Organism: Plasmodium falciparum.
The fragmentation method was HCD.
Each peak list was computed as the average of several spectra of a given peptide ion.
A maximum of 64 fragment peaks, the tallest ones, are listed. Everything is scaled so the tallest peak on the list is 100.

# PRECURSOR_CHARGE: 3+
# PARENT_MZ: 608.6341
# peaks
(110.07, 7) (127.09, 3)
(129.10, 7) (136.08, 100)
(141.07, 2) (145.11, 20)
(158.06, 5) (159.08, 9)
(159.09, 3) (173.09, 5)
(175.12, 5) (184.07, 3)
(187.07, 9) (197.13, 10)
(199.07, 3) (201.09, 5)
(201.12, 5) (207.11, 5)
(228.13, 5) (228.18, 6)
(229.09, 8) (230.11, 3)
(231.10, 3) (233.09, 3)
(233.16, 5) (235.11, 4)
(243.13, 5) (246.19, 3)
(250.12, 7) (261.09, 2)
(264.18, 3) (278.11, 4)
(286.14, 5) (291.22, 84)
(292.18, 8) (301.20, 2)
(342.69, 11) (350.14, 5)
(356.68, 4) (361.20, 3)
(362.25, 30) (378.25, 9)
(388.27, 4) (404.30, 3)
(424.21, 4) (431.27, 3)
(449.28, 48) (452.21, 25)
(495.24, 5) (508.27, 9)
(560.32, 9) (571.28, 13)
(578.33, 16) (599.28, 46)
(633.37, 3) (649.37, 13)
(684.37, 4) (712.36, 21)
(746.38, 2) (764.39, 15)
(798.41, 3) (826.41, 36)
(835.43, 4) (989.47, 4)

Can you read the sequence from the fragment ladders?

In neutral form, the 3+ precursor at m/z 608.6341 has a mass of 1822.880 Da.

The y series goes from the C-terminus, and its starting value is water plus a proton (19.018):
y1 291.22: +272.20 = K(+144.10)
y2 362.25: +71.03 = A
y3 449.28: +87.03 = S
y4 578.33: +129.05 = E
y5 649.37: +71.04 = A
y6 764.39: +115.02 = D
y7 835.43: +71.04 = A
Final y -> MH+: 988.46 = a gap, not read here

b series, N-terminal residue first, counted from a proton (1.007):
b1 292.18: +291.17 = F with the terminal +144.10
b ion 452.21: +160.03 = a gap consistent with C + G
b ion 599.28: +147.07 = F
b ion 712.36: +113.08 = L/I
b ion 826.41: +114.05 = N
b ion 989.47: +163.06 = Y

What the steps support is [+144.1021]-F{160.03}FLNYADAESAK[+144.1021]; they leave the rest open. Read L as L or I.

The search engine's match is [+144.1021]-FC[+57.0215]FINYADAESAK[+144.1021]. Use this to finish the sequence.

160.03 Da is C[+57.0215], whose residues add up to 160.031.
Peptide mass: 1822.880 Da (calculated).

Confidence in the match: 0.99
Fragment annotation: 291.22 [y1], 362.25 [y2], 449.28 [y3], 578.33 [y4], 649.37 [y5], 764.39 [y6], 835.43 [y7], 292.18 [b1], 452.21 [b2], 599.28 [b3], 712.36 [b4], 826.41 [b5], 989.47 [b6], 431.27 [y3-H2O], 560.32 [y4-H2O], 746.38 [y6-H2O], 264.18 [a1], 424.21 [a2], 571.28 [a3], 684.37 [a4], 798.41 [a5], 141.07 [internal SA-H2O], 159.08 [internal SA], 173.09 [internal AE-CO], 187.07 [internal AD], 201.09 [internal AE], 207.11 [internal YA-CO], 228.13 [internal IN], 235.11 [internal YA], 250.12 [internal NY-CO], 278.11 [internal NY], 350.14 [internal YAD], 136.08 [Y immonium], 145.11 [intact tag]